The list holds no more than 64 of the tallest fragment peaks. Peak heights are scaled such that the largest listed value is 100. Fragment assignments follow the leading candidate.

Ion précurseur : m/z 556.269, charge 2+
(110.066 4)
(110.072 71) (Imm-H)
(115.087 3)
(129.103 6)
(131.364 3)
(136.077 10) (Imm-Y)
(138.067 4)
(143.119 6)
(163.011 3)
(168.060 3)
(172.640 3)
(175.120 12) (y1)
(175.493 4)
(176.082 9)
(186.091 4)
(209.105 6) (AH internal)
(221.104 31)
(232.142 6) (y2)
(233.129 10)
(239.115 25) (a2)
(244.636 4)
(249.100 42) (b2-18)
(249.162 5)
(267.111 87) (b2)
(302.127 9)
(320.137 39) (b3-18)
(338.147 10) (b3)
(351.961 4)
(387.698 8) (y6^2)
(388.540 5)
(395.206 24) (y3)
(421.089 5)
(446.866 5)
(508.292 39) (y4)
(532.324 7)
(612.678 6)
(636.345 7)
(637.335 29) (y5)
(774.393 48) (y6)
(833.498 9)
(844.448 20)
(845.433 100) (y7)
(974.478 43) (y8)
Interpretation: HEAHQ[Deamidated]LYGR (confident, 99%)
Explained intensity: 77%
Bond coverage: 8 of 8
From protein: Glutathione hydrolase 7 (GGT7, Q9UJ14)
Protein positions: 240-248
Taxon: Homo sapiens
Neutral mass: 1110.523 Da
Order not shown by the fragments: none

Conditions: Species of origin: Homo sapiens. The peptide ions were fragmented by HCD.